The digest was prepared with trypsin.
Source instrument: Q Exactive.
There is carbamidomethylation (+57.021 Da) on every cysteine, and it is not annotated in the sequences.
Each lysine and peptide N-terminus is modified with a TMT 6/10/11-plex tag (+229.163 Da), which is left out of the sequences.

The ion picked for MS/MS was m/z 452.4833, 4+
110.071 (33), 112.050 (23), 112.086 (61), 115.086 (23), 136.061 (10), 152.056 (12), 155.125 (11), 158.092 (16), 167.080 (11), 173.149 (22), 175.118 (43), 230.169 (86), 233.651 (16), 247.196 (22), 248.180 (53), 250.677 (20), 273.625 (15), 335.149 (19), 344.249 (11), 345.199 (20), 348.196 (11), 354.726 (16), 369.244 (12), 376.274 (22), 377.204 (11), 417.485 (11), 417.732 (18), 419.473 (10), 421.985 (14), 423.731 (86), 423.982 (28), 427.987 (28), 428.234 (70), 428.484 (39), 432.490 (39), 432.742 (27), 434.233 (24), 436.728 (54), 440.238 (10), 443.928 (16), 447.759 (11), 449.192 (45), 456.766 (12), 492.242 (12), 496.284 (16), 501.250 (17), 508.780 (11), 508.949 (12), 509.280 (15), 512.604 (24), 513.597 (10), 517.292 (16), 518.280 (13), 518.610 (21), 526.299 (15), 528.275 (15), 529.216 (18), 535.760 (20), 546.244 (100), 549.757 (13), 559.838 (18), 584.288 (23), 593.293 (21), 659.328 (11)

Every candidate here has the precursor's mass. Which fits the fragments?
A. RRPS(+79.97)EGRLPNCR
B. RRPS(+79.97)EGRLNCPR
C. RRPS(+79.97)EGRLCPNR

Answer: A
A count of matched b and y ions gives 8 for A, 6 for B and 6 for C.

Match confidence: 99%
Assigned peaks:
  112.086 imm(R-NH3)
  158.092 y1-NH3
  175.118 y1
  230.169 whole tag
  273.625 y4^2
  335.149 y2
  354.726 b4-H3PO4^2
  427.987 parent-H3PO4^4
  436.728 y7^2
  447.759 b6-H3PO4^2
  449.192 y3
  492.242 y8-H2O^2
  501.250 y8^2
  529.216 y4-NH3
  535.760 y9-H3PO4^2
  546.244 y4
  584.288 y10-H3PO4^2
  659.328 y5